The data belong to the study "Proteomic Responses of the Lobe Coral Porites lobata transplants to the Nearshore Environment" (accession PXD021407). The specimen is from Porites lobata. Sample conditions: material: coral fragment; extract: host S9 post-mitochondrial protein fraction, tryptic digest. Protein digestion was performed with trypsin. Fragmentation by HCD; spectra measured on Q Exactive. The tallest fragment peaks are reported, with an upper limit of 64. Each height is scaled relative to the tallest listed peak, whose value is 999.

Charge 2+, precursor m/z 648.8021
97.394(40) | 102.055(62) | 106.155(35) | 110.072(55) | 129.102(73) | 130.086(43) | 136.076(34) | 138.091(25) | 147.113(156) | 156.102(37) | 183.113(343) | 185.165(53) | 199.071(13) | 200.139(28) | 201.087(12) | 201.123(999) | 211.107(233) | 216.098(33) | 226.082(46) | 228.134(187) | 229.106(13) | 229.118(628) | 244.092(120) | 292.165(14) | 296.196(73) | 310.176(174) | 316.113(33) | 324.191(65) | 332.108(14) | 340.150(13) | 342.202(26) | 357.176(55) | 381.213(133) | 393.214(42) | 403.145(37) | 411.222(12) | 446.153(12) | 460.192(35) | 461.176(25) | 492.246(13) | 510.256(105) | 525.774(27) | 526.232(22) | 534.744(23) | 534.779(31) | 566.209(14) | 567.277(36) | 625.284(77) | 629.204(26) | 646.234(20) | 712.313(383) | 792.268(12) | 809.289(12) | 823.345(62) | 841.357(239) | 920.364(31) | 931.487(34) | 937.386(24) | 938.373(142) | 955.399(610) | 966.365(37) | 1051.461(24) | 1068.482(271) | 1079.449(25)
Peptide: EVINESDEAYK, 99%
Modified residues: none | Calculated mass: 1295.5881 Da | Matched intensity: 83% | Neutral mass: 1295.590 Da
Annotation: {"102.055": "a1", "129.102": "y1-H2O", "130.086": "y1-NH3", "136.076": "imm(Y)", "147.113": "y1", "200.139": "int. IN-CO", "201.087": "int. EA", "201.123": "a2", "211.107": "b2-H2O", "216.098": "int. NE-CO", "226.082": "int. NE-H2O", "228.134": "int. IN", "229.118": "b2", "244.092": "int. NE", "292.165": "y2-H2O", "310.176": "y2", "316.113": "int. DEA", "324.191": "b3-H2O", "332.108": "int. ESD", "342.202": "b3", "357.176": "int. INE", "381.213": "y3", "403.145": "int. SDEA", "446.153": "int. NESD", "492.246": "y4-H2O", "510.256": "y4", "526.232": "y9-NH3++", "534.744": "y9++", "567.277": "b5-H2O", "625.284": "y5", "712.313": "y6", "823.345": "y7-H2O", "841.357": "y7", "937.386": "y8-H2O", "938.373": "y8-NH3", "955.399": "y8", "1051.461": "y9-NH3", "1068.482": "y9"}